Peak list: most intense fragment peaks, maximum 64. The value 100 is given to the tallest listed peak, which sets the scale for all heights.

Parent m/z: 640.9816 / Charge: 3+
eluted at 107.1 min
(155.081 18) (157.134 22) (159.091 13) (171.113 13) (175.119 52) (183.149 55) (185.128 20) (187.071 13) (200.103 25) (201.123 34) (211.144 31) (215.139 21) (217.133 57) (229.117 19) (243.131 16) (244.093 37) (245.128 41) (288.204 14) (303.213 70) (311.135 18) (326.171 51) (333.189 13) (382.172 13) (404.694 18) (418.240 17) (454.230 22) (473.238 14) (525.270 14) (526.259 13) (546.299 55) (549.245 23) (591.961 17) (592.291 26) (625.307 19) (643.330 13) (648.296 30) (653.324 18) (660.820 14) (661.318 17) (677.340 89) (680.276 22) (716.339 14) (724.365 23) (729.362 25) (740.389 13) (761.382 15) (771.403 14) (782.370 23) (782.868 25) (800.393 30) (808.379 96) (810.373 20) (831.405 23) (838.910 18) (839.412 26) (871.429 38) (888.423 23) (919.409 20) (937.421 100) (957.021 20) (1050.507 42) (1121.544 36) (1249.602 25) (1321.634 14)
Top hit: FPLDQAGAALEMMQDRK
Certainty: near certain
Alternatives: none
Formula: C82H133N23O26S2
Precursor mass error: -0.2 ppm
Source protein: Oxidoreductase, zinc-binding dehydrogenase family (SPO1969, Q5LS01)
Location: 305-321
Species: Ruegeria pomeroyi
Fragment matches:
937.42 y7
808.38 y6
677.34 y5
303.21 y2
217.13 a2
546.30 y4
183.15 internal PL-CO
326.17 internal PLD
1050.51 y8
245.13 b2
871.43 b9
244.09 internal DQ
1121.54 y9
201.12 internal LD-CO
211.14 internal PL
800.39 b8
839.41 y15^2 M+1
592.29 y16^3 M+1
729.36 b7
1249.60 y11
200.10 internal QA
782.87 y14^2 M+1
782.37 y14^2
454.23 internal PLDQ
157.13 internal AL-CO
919.41 y7-H2O
185.13 internal AL
229.12 internal LD
625.31 y11^2
838.91 y15^2
404.69 y6^2
418.24 y3
591.96 y16^3
661.32 y12^2 M+1
660.82 y12^2
716.34 y13-NH3^2
525.27 internal PLDQA
473.24 b4

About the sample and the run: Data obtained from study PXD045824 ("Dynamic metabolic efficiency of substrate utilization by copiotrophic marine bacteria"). Species listed for the study: Alteromonas macleodii and Ruegeria pomeroyi DSS-3. Proteins were proteolysed with trypsin. The peptides were measured on Orbitrap Fusion.